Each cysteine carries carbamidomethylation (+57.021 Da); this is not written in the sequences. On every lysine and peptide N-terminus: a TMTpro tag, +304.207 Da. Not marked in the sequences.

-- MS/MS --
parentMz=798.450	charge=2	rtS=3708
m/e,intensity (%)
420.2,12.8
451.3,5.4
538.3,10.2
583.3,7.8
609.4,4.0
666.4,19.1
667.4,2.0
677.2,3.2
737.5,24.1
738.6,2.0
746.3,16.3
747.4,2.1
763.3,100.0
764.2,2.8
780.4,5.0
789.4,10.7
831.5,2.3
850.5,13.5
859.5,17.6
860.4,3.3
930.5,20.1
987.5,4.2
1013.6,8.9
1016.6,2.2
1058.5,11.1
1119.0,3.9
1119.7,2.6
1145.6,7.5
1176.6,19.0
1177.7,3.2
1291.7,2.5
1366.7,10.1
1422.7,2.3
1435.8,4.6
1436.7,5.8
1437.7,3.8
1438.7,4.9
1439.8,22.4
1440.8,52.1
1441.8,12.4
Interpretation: DYYIAGASK (almost certain)
Molecular formula: C61[13C]14H116N12[15N]4O21; Source protein: Acyl carrier protein (KY5_7991, A0A291QMS7); Protein's organism: Streptomyces formicae; Residues the ladder does not order: none
Assignments: 737.5 y5, 930.5 b5, 666.4 y4, 1176.6 y8, 859.5 b4, 746.3 b3, 850.5 y6, 420.2 b1, 1058.5 b7, 789.4 precursor-H2O^2, 538.3 y2, 1013.6 y7, 583.3 b2, 1145.6 b8, 451.3 y1, 987.5 b6, 609.4 y3, 860.4 b4 13C, 1177.7 y8 13C, 831.5 a4, 747.4 b3 13C, 667.4 y4 13C, 738.6 y5 13C

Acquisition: The origin of the sample is Streptomyces formicae. Sample conditions: material: whole-cell biomass; medium: SFM agar; time: 5 days growth. Peptides were produced with trypsin as the protease. Data were collected with CID fragmentation on Orbitrap Eclipse. The fragment scans are low resolution (about ±0.5 m/z).